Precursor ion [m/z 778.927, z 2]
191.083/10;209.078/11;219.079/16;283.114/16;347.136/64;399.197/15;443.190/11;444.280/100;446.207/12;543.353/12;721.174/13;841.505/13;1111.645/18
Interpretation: M[Oxidation]AQVAAQALNVPLSK - 90%
PTMs: oxidation on M1 | Theoretical neutral mass: 1555.8392 Da | Explained intensity: 79% | Backbone bonds with an ion: 6 of 14 | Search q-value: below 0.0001 | From protein: xanthine dehydrogenase (CHLRE_12g545101v5, A0A2K3D6K5) | Protein's organism: Chlamydomonas reinhardtii | Neutral mass: 1555.839 Da | Order not shown by the fragments: M1-A2, A5-Q7, A8-N10, P12-K15
Fragment ions:
191.083/10 a2;209.078/11 ?;219.079/16 b2;283.114/16 ?;347.136/64 b3;399.197/15 ?;443.190/11 ?;444.280/100 y4;446.207/12 b4;543.353/12 y5;721.174/13 ?;841.505/13 y8;1111.645/18 y11

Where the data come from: Species sampled: Chlamydomonas reinhardtii. Protease used: trypsin. The instrument in this experiment was Orbitrap Fusion.